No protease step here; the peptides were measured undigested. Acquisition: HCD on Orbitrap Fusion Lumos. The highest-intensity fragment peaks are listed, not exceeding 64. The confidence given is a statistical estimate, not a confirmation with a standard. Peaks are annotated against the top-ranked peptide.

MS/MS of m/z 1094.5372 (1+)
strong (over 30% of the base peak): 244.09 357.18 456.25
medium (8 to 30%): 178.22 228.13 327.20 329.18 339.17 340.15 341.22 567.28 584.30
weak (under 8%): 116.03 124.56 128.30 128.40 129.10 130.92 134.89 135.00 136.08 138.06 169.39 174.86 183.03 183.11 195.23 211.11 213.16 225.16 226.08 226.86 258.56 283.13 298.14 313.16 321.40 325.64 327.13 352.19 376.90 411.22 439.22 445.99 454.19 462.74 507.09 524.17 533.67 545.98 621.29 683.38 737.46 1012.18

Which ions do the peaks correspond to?
* 283.13 = y2 +TY
* 244.09 = b2 +NE
* 357.18 = b3 +L
* 456.25 = b4 +V
* 584.30 = b5 +Q
* 683.38 = b6 +V
* 621.29 = y5-18
* 439.22 = b4-17
* 567.28 = b5-17
* 329.18 = a3
* 213.16 = int LV
* 228.13 = int VQ
* 327.20 = int VQV
* 341.22 = int LVQ
* 136.08 = Imm-Y

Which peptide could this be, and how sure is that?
{"NELVQVETY": "99%"}

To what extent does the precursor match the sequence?
The m/z calculates to 1094.5364, so the error is +0.7 ppm.

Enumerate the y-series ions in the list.
y2.